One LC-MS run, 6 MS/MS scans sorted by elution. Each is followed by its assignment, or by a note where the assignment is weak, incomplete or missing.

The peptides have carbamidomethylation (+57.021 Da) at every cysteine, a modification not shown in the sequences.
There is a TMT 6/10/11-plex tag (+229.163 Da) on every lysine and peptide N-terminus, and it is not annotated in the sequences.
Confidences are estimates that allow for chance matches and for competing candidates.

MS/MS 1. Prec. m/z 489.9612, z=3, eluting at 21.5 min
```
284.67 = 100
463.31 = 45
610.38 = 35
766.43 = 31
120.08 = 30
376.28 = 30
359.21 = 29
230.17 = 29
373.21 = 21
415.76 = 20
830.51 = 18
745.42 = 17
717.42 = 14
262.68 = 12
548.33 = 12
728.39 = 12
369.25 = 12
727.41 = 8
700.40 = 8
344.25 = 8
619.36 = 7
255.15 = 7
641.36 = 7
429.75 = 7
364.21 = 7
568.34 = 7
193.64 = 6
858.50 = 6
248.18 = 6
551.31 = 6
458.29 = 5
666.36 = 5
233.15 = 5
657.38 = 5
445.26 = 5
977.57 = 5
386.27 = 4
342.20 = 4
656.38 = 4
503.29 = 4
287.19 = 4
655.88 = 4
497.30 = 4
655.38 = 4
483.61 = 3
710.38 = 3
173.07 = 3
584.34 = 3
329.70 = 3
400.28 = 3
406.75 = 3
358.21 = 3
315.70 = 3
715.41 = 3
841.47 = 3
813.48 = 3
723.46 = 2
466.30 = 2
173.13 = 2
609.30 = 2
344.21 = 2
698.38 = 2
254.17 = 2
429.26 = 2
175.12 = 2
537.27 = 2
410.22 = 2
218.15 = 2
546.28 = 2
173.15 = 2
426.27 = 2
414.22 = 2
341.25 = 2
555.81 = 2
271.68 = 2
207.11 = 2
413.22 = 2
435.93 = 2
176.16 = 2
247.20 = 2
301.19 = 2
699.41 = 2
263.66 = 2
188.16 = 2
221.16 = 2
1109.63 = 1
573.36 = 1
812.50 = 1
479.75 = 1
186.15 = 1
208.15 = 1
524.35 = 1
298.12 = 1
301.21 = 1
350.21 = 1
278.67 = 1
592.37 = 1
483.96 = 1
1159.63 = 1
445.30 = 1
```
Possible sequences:
- RGASGSIFSK [99%]
Annotation:
m/z 376.28: y1
m/z 463.31: y2
m/z 610.38: y3
m/z 723.46: y4
m/z 386.27: b1
m/z 193.64: b1++
m/z 301.19: b4++
m/z 329.70: b5++
m/z 745.42: b6
m/z 373.21: b6++
m/z 858.50: b7
m/z 429.75: b7++
m/z 503.29: b8++
m/z 445.30: y2-H2O
m/z 592.37: y3-H2O
m/z 426.27: b2-NH3
m/z 497.30: b3-NH3
m/z 584.34: b4-NH3
m/z 641.36: b5-NH3
m/z 727.41: b6-H2O
m/z 728.39: b6-NH3
m/z 364.21: b6-H2O++
m/z 841.47: b7-NH3
m/z 717.42: a6
m/z 830.51: a7
m/z 483.96: prec-H2O+++
m/z 120.08: F immonium
m/z 230.17: intact tag

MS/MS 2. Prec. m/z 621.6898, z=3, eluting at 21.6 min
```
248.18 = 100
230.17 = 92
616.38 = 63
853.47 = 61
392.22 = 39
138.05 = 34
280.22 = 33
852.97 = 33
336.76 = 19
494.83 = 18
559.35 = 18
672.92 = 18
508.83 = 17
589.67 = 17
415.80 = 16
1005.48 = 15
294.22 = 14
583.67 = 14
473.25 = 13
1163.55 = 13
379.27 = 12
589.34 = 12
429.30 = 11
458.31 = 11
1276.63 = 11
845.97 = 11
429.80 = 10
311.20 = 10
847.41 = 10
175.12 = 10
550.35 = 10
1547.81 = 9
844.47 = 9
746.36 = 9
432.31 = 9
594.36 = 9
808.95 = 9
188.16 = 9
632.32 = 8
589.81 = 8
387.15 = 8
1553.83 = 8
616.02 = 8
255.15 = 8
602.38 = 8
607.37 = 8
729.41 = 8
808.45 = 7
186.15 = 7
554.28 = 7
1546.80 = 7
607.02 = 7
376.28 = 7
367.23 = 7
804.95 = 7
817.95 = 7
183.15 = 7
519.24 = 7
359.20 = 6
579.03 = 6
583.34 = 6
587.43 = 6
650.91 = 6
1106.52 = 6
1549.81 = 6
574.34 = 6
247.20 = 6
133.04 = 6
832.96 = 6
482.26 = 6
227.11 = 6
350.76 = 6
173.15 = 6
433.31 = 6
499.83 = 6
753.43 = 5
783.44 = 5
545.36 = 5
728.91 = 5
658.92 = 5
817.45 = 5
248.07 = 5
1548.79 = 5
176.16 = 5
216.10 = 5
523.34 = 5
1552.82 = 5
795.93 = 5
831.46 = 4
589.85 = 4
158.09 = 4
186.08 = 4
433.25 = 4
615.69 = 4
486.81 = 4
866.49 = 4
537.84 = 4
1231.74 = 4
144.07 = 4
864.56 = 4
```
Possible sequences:
- KLGTGTTNLCSRP [99%]
Annotation:
m/z 359.20: y3
m/z 519.24: y4
m/z 632.32: y5
m/z 746.36: y6
m/z 847.41: y7
m/z 1005.48: y9
m/z 1106.52: y10
m/z 1163.55: y11
m/z 1276.63: y12
m/z 587.43: b1
m/z 294.22: b1++
m/z 350.76: b2++
m/z 379.27: b3++
m/z 429.80: b4++
m/z 458.31: b5++
m/z 508.83: b6++
m/z 559.35: b7++
m/z 1231.74: b8
m/z 616.38: b8++
m/z 672.92: b9++
m/z 255.15: y2-NH3
m/z 499.83: b6-H2O++
m/z 550.35: b7-H2O++
m/z 607.37: b8-H2O++
m/z 615.69: prec-H2O+++
m/z 616.02: prec-NH3+++
m/z 216.10: internal GTG
m/z 133.04: C(cam) immonium
m/z 230.17: intact tag

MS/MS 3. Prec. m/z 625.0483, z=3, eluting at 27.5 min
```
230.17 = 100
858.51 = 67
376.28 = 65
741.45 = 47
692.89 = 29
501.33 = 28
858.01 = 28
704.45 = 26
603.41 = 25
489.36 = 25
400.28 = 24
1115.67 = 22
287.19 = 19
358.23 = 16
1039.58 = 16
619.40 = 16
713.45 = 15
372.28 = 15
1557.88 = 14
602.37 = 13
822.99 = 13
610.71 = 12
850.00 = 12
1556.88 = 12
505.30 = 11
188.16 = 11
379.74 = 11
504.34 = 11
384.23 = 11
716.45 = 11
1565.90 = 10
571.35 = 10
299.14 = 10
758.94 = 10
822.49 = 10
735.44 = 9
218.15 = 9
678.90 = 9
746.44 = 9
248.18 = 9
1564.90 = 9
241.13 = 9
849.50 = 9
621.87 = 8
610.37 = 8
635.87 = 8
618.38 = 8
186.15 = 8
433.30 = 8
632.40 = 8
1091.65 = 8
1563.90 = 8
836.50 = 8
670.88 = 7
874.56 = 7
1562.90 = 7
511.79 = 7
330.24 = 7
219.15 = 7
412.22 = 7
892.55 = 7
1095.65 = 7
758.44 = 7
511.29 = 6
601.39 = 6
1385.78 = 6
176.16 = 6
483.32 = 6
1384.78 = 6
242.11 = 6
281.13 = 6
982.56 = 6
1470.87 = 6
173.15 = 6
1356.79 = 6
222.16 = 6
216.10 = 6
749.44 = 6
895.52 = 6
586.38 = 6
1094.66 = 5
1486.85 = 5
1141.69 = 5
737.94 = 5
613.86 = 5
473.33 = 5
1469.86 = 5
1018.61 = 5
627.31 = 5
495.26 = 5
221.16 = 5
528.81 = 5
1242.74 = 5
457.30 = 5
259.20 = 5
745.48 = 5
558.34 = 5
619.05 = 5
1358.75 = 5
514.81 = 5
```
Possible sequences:
- GLTTRPGSGLTNIK [99%]
Annotation:
m/z 376.28: y1
m/z 489.36: y2
m/z 603.41: y3
m/z 704.45: y4
m/z 874.56: y6
m/z 1018.61: y8
m/z 1115.67: y9
m/z 558.34: y9++
m/z 287.19: b1
m/z 400.28: b2
m/z 501.33: b3
m/z 602.37: b4
m/z 379.74: b5++
m/z 528.81: b9++
m/z 635.87: b11++
m/z 1384.78: b12
m/z 692.89: b12++
m/z 749.44: b13++
m/z 586.38: y3-NH3
m/z 483.32: b3-H2O
m/z 741.45: b5-NH3
m/z 895.52: b7-NH3
m/z 982.56: b8-NH3
m/z 1039.58: b9-NH3
m/z 259.20: a1
m/z 372.28: a2
m/z 473.33: a3
m/z 1356.79: a12
m/z 619.05: prec-H2O+++
m/z 242.11: internal PGS
m/z 299.14: internal PGSG
m/z 412.22: internal PGSGL
m/z 230.17: intact tag
m/z 1385.78: b12 isotope

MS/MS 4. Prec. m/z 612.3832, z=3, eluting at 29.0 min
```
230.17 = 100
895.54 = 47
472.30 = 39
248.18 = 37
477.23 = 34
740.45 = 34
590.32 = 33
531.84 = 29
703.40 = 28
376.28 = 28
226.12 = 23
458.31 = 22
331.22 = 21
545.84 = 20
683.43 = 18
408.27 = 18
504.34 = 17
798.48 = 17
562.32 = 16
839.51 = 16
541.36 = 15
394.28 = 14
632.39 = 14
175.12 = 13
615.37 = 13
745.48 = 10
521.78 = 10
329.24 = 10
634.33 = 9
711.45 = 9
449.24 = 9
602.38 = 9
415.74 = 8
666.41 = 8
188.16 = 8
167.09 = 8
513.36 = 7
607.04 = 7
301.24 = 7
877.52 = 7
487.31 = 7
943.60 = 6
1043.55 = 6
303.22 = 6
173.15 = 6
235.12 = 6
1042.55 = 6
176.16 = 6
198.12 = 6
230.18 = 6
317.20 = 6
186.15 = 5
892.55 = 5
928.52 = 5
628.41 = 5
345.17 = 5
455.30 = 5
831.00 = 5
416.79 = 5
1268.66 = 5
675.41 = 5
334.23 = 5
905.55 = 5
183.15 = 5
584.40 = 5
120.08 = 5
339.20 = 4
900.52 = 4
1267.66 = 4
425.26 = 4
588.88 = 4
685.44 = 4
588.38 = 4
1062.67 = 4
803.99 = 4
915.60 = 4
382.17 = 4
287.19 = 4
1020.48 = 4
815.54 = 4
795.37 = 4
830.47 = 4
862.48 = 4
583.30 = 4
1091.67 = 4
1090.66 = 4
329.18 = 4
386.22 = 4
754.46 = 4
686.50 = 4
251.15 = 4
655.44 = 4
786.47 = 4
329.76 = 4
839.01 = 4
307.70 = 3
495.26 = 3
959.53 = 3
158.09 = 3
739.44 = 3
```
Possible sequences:
- VKEQFLQQK [99%]
Annotation:
m/z 376.28: y1
m/z 504.34: y2
m/z 632.39: y3
m/z 745.48: y4
m/z 892.55: y5
m/z 329.24: b1
m/z 686.50: b2
m/z 815.54: b3
m/z 408.27: b3++
m/z 943.60: b4
m/z 472.30: b4++
m/z 1090.66: b5
m/z 545.84: b5++
m/z 602.38: b6++
m/z 666.41: b7++
m/z 487.31: y2-NH3
m/z 615.37: y3-NH3
m/z 301.24: a1
m/z 915.60: a4
m/z 1062.67: a5
m/z 120.08: F immonium
m/z 230.17: intact tag
m/z 1091.67: b5 isotope

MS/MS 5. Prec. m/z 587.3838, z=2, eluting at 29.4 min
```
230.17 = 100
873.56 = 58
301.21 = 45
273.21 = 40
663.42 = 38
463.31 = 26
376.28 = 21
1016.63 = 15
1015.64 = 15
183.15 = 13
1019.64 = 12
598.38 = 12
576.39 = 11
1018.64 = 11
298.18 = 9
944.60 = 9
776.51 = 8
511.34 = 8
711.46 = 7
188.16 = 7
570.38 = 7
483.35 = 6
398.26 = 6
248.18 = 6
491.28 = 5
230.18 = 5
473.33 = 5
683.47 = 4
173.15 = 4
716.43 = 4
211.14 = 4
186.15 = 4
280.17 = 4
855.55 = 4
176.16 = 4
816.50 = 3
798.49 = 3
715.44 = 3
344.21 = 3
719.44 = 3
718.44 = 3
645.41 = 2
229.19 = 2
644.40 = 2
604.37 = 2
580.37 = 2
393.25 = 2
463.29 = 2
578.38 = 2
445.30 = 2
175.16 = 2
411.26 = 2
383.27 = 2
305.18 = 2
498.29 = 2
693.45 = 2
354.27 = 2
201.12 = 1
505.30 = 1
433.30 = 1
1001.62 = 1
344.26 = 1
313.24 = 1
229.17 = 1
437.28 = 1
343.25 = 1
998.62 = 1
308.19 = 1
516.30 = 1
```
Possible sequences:
- APISLSK [75%]
- APLSISK [20%]
Annotation, assuming the first:
m/z 376.28: y1
m/z 463.31: y2
m/z 576.39: y3
m/z 663.42: y4
m/z 776.51: y5
m/z 873.56: y6
m/z 437.28: y6++
m/z 301.21: b1
m/z 398.26: b2
m/z 511.34: b3
m/z 598.38: b4
m/z 711.46: b5
m/z 798.49: b6
m/z 445.30: y2-H2O
m/z 645.41: y4-H2O
m/z 855.55: y6-H2O
m/z 580.37: b4-H2O
m/z 693.45: b5-H2O
m/z 273.21: a1
m/z 483.35: a3
m/z 570.38: a4
m/z 683.47: a5
m/z 578.38: prec-H2O++
m/z 183.15: internal PI-CO
m/z 201.12: internal IS
m/z 211.14: internal PI
m/z 280.17: internal PIS-H2O
m/z 298.18: internal PIS
m/z 411.26: internal PISL
m/z 498.29: internal PISLS
m/z 230.17: intact tag

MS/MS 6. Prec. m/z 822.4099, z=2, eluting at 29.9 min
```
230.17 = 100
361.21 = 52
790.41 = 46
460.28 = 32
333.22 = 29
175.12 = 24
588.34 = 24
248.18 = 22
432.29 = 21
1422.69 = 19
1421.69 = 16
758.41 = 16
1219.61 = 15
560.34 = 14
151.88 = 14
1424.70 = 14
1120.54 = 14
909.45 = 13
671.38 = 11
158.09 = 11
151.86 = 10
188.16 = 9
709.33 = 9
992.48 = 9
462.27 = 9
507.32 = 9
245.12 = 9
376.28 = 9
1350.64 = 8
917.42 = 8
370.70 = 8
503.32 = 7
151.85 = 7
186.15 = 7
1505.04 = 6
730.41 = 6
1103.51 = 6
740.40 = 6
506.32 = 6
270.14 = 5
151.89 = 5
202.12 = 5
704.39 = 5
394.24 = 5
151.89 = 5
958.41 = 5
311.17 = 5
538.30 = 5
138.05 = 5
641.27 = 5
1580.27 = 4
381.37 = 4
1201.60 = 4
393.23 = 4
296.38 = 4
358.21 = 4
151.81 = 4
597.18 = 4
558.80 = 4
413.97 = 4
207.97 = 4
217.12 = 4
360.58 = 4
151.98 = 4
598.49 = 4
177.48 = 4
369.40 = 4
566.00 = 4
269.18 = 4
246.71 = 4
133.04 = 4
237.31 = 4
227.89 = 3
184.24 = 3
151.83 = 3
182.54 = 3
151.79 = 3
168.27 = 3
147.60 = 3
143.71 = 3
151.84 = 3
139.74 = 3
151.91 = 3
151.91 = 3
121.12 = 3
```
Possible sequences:
- MVQM[Oxidation]SICSSLSR [99%]
Annotation:
m/z 175.12: y1
m/z 462.27: y4
m/z 709.33: y6
m/z 909.45: y8
m/z 361.21: b1
m/z 460.28: b2
m/z 588.34: b3
m/z 158.09: y1-NH3
m/z 245.12: y2-NH3
m/z 358.21: y3-NH3
m/z 992.48: y9-CH4SO
m/z 1120.54: y10-CH4SO
m/z 1219.61: y11-CH4SO
m/z 671.38: b4-CH4SO
m/z 758.41: b5-CH4SO
m/z 333.22: a1
m/z 432.29: a2
m/z 560.34: a3
m/z 790.41: prec-CH4SO++
m/z 133.04: C(cam) immonium
m/z 230.17: intact tag

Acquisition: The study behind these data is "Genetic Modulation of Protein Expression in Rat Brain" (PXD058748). Species of origin: Rattus norvegicus. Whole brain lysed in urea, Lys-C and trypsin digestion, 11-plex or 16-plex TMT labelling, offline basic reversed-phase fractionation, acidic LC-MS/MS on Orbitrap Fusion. The sample: material: whole brain. Digestion enzyme: trypsin. Measured on Orbitrap Fusion (HCD).